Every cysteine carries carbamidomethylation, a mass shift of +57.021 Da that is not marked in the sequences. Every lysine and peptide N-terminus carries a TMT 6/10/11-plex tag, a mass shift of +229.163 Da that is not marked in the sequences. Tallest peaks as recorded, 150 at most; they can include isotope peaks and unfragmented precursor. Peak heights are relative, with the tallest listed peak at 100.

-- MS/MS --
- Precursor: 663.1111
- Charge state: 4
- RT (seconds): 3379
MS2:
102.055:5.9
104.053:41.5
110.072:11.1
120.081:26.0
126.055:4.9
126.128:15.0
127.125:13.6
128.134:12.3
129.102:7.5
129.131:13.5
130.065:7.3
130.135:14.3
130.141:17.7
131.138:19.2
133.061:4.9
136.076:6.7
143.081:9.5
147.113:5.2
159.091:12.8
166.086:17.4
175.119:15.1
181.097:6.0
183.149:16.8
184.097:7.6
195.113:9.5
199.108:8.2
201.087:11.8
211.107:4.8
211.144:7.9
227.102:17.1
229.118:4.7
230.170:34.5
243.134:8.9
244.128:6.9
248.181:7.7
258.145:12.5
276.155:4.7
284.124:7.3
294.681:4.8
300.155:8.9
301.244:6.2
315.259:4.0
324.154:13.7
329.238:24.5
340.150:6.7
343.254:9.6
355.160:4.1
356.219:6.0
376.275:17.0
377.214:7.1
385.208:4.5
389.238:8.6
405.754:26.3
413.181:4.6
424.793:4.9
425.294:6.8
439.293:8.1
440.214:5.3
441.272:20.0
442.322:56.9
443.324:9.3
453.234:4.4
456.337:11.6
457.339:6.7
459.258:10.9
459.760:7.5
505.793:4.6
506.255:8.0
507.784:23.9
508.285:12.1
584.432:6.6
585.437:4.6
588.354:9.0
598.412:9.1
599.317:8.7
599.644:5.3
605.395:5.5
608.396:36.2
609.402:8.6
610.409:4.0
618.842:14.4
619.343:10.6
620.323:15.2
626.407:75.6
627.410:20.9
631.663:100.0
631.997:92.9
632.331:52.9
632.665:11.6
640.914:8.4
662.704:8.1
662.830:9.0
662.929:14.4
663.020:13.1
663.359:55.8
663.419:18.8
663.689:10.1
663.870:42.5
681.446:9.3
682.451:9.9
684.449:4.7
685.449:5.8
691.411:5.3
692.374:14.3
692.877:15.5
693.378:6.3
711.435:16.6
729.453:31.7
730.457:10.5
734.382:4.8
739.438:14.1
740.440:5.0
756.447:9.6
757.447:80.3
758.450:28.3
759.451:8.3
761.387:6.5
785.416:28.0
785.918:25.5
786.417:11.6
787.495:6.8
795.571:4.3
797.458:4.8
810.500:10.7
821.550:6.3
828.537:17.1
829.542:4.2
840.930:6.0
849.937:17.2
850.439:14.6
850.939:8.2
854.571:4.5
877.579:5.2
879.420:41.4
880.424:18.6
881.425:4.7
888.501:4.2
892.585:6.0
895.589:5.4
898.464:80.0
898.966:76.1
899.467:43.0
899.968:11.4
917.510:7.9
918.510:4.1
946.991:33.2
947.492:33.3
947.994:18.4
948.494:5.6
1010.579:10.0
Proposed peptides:
  VLPSMPPEWFKPFEETTR, probability 0.99
Elemental formula: C119[13C]8H191N25[15N]2O32S
Error: +2.8 ppm
Share of listed intensity explained: 68%
Bond coverage: 13 of 17
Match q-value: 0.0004
From protein: 2-oxoacid:acceptor oxidoreductase subunit alpha (DQK91_11445, A0A6P1ZJ53)
Species: Oceanidesulfovibrio marinus
Order not shown by the fragments: P3-S4, P12-E14
Interpreted peaks: 102.055: E immonium; 104.053: M immonium; 120.081: F immonium; 126.128: reporter ion; 127.125: reporter ion; 128.134: reporter ion; 129.131: reporter ion; 130.135: reporter ion; 130.141: reporter ion; 131.138: reporter ion; 159.091: W immonium; 175.119: y1; 183.149: int. LP-CO; 195.113: int. PP; 199.108: int. PE-CO; 211.144: int. LP; 227.102: int. PE; 230.170: tag ion; 301.244: a1; 324.154: int. PPE; 329.238: b1; 377.214: y3; 413.181: int. PEW; 440.214: y7^2; 442.322: b2; 443.324: b2 isotope; 506.255: y4; 598.412: a4; 599.317: y12^3; 608.396: b4-H2O; 609.402: b4-H2O isotope; 610.409: b4-H2O 2nd isotope; 618.842: y8^2; 619.343: y8^2 isotope; 626.407: b4; 627.410: b4 isotope; 631.663: y13^3; 631.997: y13^3 isotope; 632.331: y13^3 2nd isotope; 632.665: y13^3 3rd isotope; 691.411: int. WFK; 692.374: y9^2; 692.877: y9^2 isotope; 693.378: y9^2 2nd isotope; 729.453: a5; 730.457: a5 isotope; 739.438: b5-H2O; 740.440: b5-H2O isotope; 757.447: b5; 758.450: b5 isotope; 759.451: b5 2nd isotope; 785.416: y10^2; 785.918: y10^2 isotope; 786.417: y10^2 2nd isotope; 840.930: y11-H2O^2; 849.937: y11^2; 850.439: y11^2 isotope; 850.939: y11^2 2nd isotope; 879.420: y7; 880.424: y7 isotope; 881.425: y7 2nd isotope; 898.464: y12^2; 898.966: y12^2 isotope; 899.467: y12^2 2nd isotope; 899.968: y12^2 3rd isotope; 917.510: int. PEWFK; 918.510: int. PEWFK isotope; 946.991: y13^2; 947.492: y13^2 isotope; 947.994: y13^2 2nd isotope; 948.494: y13^2 3rd isotope

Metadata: Derived from Oceanidesulfovibrio marinus. Sample details: run type: fraction series; strain: CS1; material: cells. Digestion protease: trypsin. Which instrument and fragmentation? Q Exactive Plus and HCD.